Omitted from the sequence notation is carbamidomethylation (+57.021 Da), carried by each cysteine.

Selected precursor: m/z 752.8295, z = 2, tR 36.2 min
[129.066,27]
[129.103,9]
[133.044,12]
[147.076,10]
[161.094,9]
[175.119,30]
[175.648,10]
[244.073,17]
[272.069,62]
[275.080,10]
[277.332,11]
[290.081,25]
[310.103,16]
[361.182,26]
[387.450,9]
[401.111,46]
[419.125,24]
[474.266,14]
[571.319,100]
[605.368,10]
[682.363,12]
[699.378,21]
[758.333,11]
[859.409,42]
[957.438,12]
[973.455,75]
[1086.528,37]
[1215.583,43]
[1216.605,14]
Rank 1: ECELNCQPLGER (99%)
Modified residues: only the fixed ones
Theoretical neutral mass: 1503.6446 Da
Precursor mass error: -0.1 ppm
Cleavages seen: 9 of 11
Order not fixed by the main ion series: E1-C2, G10-E11
Peak identities:
Imm-C(cam) 133.044
y1 175.119
b2-H2O 272.069
internal NC 275.080
b2 290.081
y3 361.182
b3-H2O 401.111
b3 419.125
y4 474.266
y5 571.319
y6 699.378
y7 859.409
y8 973.455
y9 1086.528
y10 1215.583

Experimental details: Protein digestion was performed with trypsin. The experiment used Q Exactive HF as its mass spectrometer.